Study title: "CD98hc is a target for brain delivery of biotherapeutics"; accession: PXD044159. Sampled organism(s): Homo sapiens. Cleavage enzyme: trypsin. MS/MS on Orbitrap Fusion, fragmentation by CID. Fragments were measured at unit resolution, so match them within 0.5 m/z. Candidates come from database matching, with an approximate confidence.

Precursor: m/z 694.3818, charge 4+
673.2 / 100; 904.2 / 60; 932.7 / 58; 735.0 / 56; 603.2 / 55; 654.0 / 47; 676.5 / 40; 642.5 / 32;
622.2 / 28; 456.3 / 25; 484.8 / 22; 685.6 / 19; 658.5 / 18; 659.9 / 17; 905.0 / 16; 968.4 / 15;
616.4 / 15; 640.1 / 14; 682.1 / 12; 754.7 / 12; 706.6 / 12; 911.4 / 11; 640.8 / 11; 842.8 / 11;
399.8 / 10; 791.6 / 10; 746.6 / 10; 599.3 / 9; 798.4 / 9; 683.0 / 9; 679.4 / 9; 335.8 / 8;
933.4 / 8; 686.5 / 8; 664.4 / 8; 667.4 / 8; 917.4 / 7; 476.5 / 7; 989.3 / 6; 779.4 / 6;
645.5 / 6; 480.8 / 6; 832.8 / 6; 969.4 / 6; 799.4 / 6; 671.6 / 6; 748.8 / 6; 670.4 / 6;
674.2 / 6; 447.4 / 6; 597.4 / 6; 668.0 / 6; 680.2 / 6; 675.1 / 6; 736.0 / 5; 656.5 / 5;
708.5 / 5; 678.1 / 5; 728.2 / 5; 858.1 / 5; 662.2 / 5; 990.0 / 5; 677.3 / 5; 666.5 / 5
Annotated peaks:
- 904.2: y17 2+
- 932.7: y18 2+
- 735.0: y14 2+
- 603.2: y17 3+
- 654.0: b11 2+
- 642.5: y12 2+
- 622.2: y18 3+
- 659.9: y19 3+
- 968.4: b8
- 706.6: y13 2+
- 911.4: b7
- 791.6: y15 2+
- 746.6: b13 2+
- 599.3: b4
- 798.4: b6
- 989.3: y19 2+
- 969.4: b8 iso1
- 670.4: b5
- 708.5: y7
Proposed peptide: (+229.16)-SPGQAQLGPQLGQPQPRPPPQGGPR
Posterior probability: 0.90
Modified residues: a TMT 6/10/11-plex tag on the N-terminus; Formula: C118[13C]4H197N38[15N]O35; Cleavages seen: 10 of 24; Taxon: Homo sapiens; Precursor neutral mass: 2773.498 Da; Order taken from the database: S1-Q4, P9-Q10, P14-P18, P19-R25